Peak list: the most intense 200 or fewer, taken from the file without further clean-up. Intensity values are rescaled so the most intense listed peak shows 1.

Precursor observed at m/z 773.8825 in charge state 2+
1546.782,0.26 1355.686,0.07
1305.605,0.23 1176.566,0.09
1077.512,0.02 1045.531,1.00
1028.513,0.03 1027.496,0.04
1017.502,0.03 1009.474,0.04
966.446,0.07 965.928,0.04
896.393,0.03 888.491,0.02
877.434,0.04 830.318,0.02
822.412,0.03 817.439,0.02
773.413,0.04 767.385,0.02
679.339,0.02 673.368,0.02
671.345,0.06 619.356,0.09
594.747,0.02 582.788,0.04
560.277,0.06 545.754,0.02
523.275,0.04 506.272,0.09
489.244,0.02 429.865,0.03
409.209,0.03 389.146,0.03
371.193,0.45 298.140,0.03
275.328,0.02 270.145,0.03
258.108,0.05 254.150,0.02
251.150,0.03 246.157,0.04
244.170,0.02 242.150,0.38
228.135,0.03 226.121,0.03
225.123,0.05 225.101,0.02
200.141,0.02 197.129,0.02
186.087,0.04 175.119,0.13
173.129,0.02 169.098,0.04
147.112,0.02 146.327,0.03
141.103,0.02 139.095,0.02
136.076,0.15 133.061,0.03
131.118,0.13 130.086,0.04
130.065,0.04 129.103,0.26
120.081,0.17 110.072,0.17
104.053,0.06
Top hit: IQEMPAEELPAYR (confidence 99%)
Chemical formula: C68H107N17O22S
Error: +0.5 ppm
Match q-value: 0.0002
Protein: Leucine-rich repeat protein (LRRP) (Tb11.01.8640, Q380Z8)
Position in protein: 416-428
Explained peaks:
1045.531,y9
371.193,b3
242.150,b2
1305.605,y11
136.076,imm. Y
175.119,y1
619.356,y5
1176.566,y10
506.272,y4
104.053,imm. M
225.123,b2-NH3
258.108,QE internal
169.098,PA internal
523.275,y9++
877.434,y7
298.140,PAE internal
389.146,QEM internal
1028.513,y9-NH3
489.244,y4-NH3
141.103,PA-CO internal

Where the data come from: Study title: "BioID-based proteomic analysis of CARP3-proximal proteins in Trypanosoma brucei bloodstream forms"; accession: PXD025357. Material from Trypanosoma brucei was analysed. Conditions of this sample: material: cells; time: bloodstream form. Proteolytic enzyme: trypsin. The experiment used Q Exactive as its mass spectrometer. The software merged each recognised isotope cluster into one peak at charge 1.